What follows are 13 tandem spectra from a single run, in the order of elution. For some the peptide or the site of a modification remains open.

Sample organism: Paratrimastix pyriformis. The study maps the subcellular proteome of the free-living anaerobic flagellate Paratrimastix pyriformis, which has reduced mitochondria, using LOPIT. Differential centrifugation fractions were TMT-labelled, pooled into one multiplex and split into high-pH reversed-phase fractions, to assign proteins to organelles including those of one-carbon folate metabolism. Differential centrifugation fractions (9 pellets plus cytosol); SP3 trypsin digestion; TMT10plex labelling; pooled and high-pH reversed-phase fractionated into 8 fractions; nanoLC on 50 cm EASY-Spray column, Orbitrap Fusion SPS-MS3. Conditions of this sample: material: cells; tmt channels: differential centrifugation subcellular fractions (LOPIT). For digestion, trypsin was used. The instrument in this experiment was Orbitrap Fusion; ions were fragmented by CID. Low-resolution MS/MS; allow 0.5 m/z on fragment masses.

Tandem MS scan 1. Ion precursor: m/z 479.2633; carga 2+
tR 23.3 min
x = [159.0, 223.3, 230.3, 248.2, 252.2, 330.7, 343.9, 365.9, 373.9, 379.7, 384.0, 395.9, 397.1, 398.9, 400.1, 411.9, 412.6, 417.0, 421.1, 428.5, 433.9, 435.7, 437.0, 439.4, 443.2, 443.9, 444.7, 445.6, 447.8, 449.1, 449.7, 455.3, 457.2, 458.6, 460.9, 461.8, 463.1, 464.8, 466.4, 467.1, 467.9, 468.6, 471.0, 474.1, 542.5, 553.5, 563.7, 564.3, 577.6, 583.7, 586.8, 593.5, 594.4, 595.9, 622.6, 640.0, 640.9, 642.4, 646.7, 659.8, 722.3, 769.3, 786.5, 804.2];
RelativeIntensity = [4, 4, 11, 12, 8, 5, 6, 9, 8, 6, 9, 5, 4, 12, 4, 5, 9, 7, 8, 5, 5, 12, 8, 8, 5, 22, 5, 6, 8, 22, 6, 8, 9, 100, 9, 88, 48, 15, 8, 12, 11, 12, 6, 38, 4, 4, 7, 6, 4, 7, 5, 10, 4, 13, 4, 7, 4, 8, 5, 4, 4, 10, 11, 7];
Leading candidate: no confident match

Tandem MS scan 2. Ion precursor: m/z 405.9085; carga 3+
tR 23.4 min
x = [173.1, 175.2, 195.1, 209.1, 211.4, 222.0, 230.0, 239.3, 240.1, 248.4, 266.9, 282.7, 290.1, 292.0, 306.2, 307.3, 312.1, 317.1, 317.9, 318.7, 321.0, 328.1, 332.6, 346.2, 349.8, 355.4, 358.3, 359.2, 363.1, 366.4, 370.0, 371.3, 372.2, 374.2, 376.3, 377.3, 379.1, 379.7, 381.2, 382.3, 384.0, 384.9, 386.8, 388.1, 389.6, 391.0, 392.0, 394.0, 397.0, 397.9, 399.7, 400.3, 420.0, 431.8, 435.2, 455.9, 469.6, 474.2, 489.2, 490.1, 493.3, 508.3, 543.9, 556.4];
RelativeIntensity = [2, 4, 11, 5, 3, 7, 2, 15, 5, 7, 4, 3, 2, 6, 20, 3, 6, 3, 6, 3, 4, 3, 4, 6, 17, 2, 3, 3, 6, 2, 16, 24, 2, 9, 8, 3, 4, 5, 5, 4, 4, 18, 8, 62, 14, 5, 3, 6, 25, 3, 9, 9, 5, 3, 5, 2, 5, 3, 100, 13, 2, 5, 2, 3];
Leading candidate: no confident match

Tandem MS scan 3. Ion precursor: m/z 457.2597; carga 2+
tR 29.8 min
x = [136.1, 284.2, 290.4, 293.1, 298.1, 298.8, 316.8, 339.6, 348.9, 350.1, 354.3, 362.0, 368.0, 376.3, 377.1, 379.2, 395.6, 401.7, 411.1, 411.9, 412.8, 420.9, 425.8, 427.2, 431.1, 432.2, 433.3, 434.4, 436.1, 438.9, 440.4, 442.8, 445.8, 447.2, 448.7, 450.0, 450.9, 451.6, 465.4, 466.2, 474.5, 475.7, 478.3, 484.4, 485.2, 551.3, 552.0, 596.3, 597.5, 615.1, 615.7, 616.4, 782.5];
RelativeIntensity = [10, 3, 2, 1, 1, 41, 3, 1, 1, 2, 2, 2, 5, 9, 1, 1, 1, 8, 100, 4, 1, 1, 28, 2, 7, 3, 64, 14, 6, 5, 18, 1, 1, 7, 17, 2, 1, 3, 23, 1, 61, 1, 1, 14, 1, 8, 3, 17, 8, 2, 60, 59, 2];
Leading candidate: no confident match

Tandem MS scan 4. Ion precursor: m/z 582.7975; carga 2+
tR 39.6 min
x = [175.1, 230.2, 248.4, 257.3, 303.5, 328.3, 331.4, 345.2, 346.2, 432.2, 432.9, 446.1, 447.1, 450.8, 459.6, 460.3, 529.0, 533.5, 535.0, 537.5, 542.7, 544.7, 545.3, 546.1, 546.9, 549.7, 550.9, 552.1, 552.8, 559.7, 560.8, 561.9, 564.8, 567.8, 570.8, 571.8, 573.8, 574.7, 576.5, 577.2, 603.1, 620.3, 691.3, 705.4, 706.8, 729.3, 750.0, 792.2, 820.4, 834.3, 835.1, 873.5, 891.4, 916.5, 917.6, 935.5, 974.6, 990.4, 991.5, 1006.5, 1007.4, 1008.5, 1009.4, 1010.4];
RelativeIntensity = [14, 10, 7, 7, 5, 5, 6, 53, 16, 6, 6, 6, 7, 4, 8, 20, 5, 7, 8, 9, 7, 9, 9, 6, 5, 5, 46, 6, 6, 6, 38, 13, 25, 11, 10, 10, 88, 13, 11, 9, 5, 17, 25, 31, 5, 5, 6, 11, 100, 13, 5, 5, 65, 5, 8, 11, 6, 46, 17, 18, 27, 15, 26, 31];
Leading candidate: [+229.1629]-TEC[+57.0215]AEAVR (prob. 95%)
Peaks accounted for:
m/z 175.1: y1
m/z 345.2: y3
m/z 545.3: y5
m/z 705.4: y6
m/z 834.3: y7
m/z 460.3: b2
m/z 620.3: b3
m/z 691.3: b4
m/z 820.4: b5
m/z 891.4: b6
m/z 990.4: b7
m/z 873.5: b6-H2O
m/z 432.2: a2
m/z 573.8: prec-H2O++
m/z 835.1: y7 isotope
m/z 991.5: b7 isotope

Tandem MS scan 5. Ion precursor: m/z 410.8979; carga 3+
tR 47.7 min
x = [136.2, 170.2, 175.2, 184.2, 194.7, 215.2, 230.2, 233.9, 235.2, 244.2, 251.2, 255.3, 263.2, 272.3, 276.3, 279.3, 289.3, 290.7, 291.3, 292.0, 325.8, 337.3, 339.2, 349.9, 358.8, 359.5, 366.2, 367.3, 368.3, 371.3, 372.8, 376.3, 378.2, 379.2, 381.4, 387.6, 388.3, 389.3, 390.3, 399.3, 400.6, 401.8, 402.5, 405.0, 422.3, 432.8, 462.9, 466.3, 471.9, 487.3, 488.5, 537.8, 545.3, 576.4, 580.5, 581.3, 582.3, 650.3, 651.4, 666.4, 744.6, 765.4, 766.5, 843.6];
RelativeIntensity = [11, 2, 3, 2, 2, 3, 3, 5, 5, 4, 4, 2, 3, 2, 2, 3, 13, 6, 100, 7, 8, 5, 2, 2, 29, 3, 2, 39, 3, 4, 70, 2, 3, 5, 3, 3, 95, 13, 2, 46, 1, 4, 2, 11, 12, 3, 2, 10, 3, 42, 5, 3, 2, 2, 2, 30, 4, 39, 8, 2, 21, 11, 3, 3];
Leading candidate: unidentified

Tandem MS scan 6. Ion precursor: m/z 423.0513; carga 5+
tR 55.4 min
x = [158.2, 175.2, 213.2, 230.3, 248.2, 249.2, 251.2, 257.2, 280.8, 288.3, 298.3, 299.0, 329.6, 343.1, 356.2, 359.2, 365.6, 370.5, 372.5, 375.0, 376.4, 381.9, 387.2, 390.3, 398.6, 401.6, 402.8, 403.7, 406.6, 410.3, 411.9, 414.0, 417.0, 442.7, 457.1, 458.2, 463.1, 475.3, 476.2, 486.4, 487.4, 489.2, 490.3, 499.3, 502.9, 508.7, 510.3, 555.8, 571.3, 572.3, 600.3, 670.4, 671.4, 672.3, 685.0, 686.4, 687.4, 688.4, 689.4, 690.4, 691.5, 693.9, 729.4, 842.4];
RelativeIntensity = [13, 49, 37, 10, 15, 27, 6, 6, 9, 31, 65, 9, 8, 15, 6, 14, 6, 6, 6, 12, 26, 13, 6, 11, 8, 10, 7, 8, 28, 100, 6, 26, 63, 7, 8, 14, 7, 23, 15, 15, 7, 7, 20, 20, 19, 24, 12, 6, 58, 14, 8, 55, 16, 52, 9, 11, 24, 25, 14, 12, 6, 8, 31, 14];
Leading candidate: unidentified

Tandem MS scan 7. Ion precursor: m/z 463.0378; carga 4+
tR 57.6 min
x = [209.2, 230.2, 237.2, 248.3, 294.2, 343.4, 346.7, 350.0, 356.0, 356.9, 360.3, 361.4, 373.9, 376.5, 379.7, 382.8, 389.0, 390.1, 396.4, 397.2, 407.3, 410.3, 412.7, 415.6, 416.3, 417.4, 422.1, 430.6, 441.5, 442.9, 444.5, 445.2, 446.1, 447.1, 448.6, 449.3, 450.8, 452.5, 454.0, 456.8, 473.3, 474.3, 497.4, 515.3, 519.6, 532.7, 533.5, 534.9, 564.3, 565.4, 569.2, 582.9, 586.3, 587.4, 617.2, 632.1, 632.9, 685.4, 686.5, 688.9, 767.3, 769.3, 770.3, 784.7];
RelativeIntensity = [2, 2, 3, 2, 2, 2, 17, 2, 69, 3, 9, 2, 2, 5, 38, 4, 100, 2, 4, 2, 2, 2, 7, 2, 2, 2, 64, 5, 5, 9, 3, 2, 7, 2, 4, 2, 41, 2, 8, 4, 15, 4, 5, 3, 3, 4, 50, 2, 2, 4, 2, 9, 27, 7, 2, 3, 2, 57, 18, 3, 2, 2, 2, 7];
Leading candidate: [+229.1629]-K[+229.1629]FGHHVVIIGQR (prob. 90%)
Peaks accounted for:
m/z 360.3: y3
m/z 473.3: y4
m/z 586.3: y5
m/z 685.4: y6
m/z 533.5: b5++
m/z 582.9: b6++
m/z 389.0: b6+++
m/z 688.9: b8++
m/z 361.4: y3 isotope
m/z 474.3: y4 isotope
m/z 686.5: y6 isotope

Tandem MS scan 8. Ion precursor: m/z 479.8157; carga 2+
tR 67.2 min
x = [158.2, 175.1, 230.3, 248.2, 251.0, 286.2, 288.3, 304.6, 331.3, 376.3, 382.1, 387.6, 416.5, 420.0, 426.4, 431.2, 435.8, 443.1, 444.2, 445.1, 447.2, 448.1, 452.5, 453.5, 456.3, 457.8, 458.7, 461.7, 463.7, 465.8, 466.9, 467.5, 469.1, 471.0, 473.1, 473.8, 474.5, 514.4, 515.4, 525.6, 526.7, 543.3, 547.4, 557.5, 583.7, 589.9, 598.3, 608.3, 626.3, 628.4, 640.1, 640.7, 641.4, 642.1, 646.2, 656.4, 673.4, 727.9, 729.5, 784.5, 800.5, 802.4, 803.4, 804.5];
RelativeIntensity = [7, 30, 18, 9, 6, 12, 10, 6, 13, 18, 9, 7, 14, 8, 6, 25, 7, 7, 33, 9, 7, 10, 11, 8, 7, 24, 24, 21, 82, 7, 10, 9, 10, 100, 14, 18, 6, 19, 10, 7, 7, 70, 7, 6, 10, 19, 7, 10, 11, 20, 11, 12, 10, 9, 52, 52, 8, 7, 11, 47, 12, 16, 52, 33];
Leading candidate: [+229.1629]-TIVLGAR (prob. 70%)
Peaks accounted for:
m/z 175.1: y1
m/z 628.4: y6
m/z 331.3: b1
m/z 444.2: b2
m/z 543.3: b3
m/z 656.4: b4
m/z 784.5: b6
m/z 158.2: y1-NH3
m/z 426.4: b2-H2O
m/z 471.0: prec-H2O++
m/z 445.1: b2 isotope

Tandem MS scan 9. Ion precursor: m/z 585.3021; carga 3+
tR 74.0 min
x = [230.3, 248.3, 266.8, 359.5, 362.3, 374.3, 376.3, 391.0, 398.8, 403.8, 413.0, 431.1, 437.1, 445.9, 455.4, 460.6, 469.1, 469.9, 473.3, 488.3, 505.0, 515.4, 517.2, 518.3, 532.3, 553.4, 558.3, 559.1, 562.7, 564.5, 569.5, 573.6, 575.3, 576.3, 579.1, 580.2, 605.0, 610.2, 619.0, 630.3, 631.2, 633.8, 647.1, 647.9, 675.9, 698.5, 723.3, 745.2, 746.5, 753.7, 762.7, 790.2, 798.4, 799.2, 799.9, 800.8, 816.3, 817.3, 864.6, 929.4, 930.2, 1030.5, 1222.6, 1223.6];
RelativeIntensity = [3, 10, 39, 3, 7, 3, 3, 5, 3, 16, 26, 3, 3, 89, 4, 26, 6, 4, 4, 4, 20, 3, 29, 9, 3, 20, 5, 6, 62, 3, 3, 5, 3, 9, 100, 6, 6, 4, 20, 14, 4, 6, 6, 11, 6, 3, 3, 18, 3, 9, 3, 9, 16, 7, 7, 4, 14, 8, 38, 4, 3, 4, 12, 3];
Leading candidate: no peptide assigned

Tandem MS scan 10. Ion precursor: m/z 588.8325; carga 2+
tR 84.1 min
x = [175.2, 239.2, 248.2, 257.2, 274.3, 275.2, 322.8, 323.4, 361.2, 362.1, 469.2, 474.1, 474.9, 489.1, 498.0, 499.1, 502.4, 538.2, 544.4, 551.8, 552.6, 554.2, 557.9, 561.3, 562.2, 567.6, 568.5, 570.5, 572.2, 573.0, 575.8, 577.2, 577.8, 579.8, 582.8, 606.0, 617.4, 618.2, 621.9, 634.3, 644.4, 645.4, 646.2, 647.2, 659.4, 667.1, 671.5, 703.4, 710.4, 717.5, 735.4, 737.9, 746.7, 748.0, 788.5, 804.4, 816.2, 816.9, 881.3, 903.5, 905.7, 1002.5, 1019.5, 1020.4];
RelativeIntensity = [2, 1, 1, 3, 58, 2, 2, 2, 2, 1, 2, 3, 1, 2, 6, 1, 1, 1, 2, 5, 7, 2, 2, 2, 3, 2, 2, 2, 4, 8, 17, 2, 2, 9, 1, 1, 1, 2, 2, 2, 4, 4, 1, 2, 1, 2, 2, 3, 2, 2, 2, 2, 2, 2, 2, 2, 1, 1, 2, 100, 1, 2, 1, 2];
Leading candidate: [+229.1629]-MLSGVADVR (prob. 75%)
Peaks accounted for:
m/z 175.2: y1
m/z 274.3: y2
m/z 703.4: y7
m/z 361.2: b1
m/z 561.3: b3
m/z 903.5: b7
m/z 257.2: y2-NH3
m/z 579.8: prec-H2O++

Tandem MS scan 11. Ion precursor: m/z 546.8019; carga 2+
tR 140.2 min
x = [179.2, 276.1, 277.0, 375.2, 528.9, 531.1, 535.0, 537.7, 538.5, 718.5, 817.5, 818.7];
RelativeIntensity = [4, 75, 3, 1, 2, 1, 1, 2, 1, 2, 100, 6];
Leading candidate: unidentified

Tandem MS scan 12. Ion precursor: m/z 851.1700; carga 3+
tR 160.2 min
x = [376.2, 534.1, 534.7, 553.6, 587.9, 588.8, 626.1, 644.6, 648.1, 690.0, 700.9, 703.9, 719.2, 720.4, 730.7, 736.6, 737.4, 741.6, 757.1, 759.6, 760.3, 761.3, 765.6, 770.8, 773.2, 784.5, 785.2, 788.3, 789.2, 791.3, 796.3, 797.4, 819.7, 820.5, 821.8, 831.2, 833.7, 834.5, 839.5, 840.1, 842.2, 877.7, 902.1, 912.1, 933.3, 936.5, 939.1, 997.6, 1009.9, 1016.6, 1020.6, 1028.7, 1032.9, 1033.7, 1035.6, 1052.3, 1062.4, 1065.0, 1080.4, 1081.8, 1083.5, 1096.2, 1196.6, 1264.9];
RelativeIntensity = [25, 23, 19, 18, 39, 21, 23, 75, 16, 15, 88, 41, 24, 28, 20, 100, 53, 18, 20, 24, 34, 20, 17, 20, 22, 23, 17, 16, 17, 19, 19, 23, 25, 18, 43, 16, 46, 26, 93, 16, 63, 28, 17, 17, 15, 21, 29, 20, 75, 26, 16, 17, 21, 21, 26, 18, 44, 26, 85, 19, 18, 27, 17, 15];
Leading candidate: [+229.1629]-ILPHLDANALLAPLLAQAGSPAR (prob. 85%)
Peaks accounted for:
m/z 1080.4: y11
m/z 1264.9: y13
m/z 587.9: b9++
m/z 644.6: b10++
m/z 700.9: b11++
m/z 736.6: b12++
m/z 785.2: b13++
m/z 997.6: b17++
m/z 1096.2: b20-H2O++ or y22-H2O++

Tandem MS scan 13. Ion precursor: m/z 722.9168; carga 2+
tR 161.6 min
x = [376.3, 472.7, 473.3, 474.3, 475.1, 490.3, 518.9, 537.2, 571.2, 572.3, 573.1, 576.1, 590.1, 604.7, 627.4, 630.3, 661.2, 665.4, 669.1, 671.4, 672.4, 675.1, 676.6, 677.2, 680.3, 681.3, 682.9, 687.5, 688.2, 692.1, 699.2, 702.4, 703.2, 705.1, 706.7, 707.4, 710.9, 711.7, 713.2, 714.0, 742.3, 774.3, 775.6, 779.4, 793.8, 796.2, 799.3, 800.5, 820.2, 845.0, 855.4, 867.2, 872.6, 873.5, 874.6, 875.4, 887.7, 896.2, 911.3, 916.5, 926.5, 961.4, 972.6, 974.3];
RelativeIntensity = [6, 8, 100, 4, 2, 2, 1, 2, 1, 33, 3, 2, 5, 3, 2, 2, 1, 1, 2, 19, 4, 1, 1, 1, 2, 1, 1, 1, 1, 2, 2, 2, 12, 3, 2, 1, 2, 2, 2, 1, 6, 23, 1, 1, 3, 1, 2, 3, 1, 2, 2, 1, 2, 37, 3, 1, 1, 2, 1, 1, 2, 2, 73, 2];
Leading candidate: no reliable match